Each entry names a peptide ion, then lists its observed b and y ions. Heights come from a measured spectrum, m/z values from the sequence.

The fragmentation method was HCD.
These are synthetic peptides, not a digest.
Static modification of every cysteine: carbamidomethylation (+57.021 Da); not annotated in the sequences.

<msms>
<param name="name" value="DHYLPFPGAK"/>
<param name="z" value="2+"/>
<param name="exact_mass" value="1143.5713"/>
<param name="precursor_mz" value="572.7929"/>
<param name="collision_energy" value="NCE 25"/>
<mz_values>147.11 218.15 253.09 275.17 372.22 416.16 515.28 519.29 529.24 616.35 626.29 729.43 773.36 870.41 892.49 927.44 998.47</mz_values>
<intensity_values>6 3 100 3 38 70 33 3 39 88 2 51 11 1 92 2 4</intensity_values>
<ann>"y1" "y2" "b2" "y3" "y4" "b3" "y9^2" "y5" "b4" "y6" "b5" "y7" "b6" "b7" "y8" "b8" "b9"</ann>
</msms>

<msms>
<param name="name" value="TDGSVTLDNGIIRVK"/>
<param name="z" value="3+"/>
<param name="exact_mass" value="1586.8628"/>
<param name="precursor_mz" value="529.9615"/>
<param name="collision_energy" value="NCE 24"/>
<mz_values>147.11 217.08 246.18 274.10 343.24 361.14 400.26 402.28 457.77 460.20 514.32 515.37 564.84 614.37 628.45 657.89 685.47 686.40 743.91 789.36 799.51 914.54 960.43 1128.67</mz_values>
<intensity_values>2 30 1 5 2 4 3 3 2 2 6 5 27 20 1 9 6 100 27 1 4 4 1 1</intensity_values>
<ann>"y1" "b2" "y2" "b3" "y6^2" "b4" "y7^2" "y3" "y8^2" "b5" "y9^2" "y4" "y10^2" "y11^2" "y5" "y12^2" "y6" "y13^2" "y14^2" "b8" "y7" "y8" "b10" "y10"</ann>
</msms>

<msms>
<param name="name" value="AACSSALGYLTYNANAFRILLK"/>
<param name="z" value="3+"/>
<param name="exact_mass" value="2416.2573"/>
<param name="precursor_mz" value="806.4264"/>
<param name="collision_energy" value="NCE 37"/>
<mz_values>143.08 147.11 187.14 260.20 303.11 373.28 390.14 477.18 486.36 523.33 548.21 642.47 661.88 712.41 768.95 789.53 850.48 860.57 878.99 935.53 971.05 974.61 1014.57 1045.65 1159.69 1322.76 1423.81 1536.89 1699.95 1756.97</mz_values>
<intensity_values>70 54 12 54 75 17 5 5 10 5 7 18 12 24 18 28 8 30 26 11 4 46 8 55 89 79 100 41 6 18</intensity_values>
<ann>"b2" "y1" "y3^2" "y2" "b3" "y3" "b4" "b5" "y4" "y9^2" "b6" "y5" "y11^2" "y12^2" "y13^2" "y6" "y14^2" "y7" "y15^2" "y16^2" "y17^2" "y8" "y18^2" "y9" "y10" "y11" "y12" "y13" "y14" "y15"</ann>
</msms>

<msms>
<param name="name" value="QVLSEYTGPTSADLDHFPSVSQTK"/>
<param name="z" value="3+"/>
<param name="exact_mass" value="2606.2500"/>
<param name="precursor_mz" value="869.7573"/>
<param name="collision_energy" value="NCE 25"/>
<mz_values>147.11 228.13 248.16 341.22 376.22 428.25 463.25 515.77 557.29 562.32 573.28 629.82 649.35 687.34 720.36 722.86 746.40 766.37 816.90 821.40 857.90 865.42 878.43 893.47 893.93 931.43 944.46 1025.99 1030.53 1076.53 1090.51 1116.53 1134.03 1145.56 1258.64 1373.67 1444.71</mz_values>
<intensity_values>4 56 7 27 3 12 14 6 18 1 2 5 1 4 15 3 38 7 2 11 3 47 5 11 100 5 98 65 5 1 32 2 72 4 2 3 1</intensity_values>
<ann>"y1" "b2" "y2" "b3" "y3" "b4" "y4" "y9^2" "b5" "y5" "y10^2" "y11^2" "y6" "y12^2" "b6" "y13^2" "y7" "y14^2" "y15^2" "b7" "b16^2" "y16^2" "b8" "y8" "y17^2" "b17^2" "y18^2" "y19^2" "y9" "b10" "y20^2" "b21^2" "y21^2" "y10" "y11" "y12" "y13"</ann>
</msms>

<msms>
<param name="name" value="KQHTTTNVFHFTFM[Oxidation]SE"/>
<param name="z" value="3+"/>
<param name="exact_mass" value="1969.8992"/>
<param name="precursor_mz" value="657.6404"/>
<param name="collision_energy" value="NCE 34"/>
<mz_values>148.06 235.09 257.16 349.19 382.13 394.22 406.21 455.74 529.27 596.32 597.80 671.34 721.86 795.40 811.41 868.91 910.47 1057.54</mz_values>
<intensity_values>100 92 10 3 5 11 7 12 6 4 42 27 29 28 9 6 9 21</intensity_values>
<ann>"y1" "y2" "b2" "b6^2" "y3" "b3" "b7^2" "b8^2" "b9^2" "b5" "b10^2" "b11^2" "b12^2" "b13^2" "b7" "b14^2" "b8" "b9"</ann>
</msms>